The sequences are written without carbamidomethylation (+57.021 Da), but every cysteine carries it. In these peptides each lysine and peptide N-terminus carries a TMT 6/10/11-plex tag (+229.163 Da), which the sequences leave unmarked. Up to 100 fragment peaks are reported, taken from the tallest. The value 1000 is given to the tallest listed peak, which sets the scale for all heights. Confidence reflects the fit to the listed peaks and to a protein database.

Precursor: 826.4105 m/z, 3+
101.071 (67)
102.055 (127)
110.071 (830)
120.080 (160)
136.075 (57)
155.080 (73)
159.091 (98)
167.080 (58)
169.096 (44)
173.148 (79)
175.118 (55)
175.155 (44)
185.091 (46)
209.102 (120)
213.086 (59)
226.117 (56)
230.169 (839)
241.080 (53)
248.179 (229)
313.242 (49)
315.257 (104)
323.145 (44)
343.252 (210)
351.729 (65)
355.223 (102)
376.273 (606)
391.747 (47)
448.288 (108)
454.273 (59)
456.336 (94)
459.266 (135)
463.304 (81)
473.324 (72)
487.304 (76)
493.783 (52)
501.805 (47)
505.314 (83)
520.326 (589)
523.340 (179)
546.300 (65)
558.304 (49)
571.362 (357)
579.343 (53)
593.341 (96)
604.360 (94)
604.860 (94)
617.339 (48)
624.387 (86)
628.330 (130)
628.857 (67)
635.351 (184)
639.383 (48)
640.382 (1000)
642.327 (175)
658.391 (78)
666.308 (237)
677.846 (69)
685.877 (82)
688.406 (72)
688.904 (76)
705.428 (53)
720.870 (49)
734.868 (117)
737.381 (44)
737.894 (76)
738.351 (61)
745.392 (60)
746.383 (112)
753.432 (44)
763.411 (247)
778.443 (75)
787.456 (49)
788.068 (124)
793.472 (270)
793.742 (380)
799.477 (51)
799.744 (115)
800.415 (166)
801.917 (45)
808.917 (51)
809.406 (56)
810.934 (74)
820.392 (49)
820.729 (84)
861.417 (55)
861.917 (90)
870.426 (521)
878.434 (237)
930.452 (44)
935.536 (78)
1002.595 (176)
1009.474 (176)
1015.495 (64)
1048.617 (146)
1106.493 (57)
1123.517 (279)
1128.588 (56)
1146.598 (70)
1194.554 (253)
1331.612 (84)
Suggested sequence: LLDS[+79.9663]PPTLHANMDQDGSK
Est. probability: 99%
Elemental formula: C97[13C]8H172N25[15N]2O37PS
Calculated mass: 2476.2075 Da
Error: +0.9 ppm
Matched intensity: 67%
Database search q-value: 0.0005
Protein match: Transcription factor SOX-5 isoform X1 (sox5, A0A8M9Q0N4)
Protein's organism: Danio rerio
Neutral mass: 2476.210 Da
Order taken from the database: P5-L8
Fragment assignments:
640.382  b4-H3PO4
230.169  cleaved tag
110.071  imm(H)
376.273  y1
520.326  y3
870.426  y14(2+)
793.742  parent-H3PO4(3+)
571.362  b3
1123.517  y8
1194.554  y9
763.411  y5
666.308  y10(2+)
878.434  y6
343.252  b1
635.351  y4
1009.474  y7
642.327  b9(2+)
1048.617  b8-H3PO4
209.102  internal HA
734.868  b11(2+)
746.383  y5-NH3
315.257  a1
593.341  b9-H3PO4(2+)
456.336  b2
861.917  y14-NH3(2+)
820.729  parent-NH3(3+)
1331.612  y10
685.877  b11-H3PO4(2+)
463.304  y2
935.536  b7-H3PO4
1146.598  b8
677.846  b10(2+)
628.857  b10-H3PO4(2+)
101.071  imm(Q)
546.300  internal PPTLH
1015.495  b7-H2O
738.351  b4
745.392  y5-H2O
1106.493  y8-NH3
1128.588  b8-H2O
861.417  y6-NH3
808.917  b13-H3PO4(2+)
820.392  parent-H2O(3+)
617.339  y4-H2O
323.145  internal HAN
930.452  b15-H3PO4(2+)

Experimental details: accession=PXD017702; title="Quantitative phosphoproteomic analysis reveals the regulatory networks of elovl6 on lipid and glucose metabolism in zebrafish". Sample origin: Danio rerio. Liver lysis in 8 M urea, trypsin digestion, TMT labelling and pooling, high-pH reverse-phase fractionation into 6 fractions, IMAC phosphopeptide enrichment; nanoLC (EASY-nLC 1000) Q Exactive Plus DDA, HCD. The sample: material: liver; extract: IMAC phosphopeptide enrichment; tmt mix: wild type and elovl6 knockout livers. The proteins had been digested by trypsin. Mass spectrometer Q Exactive Plus, fragmentation HCD.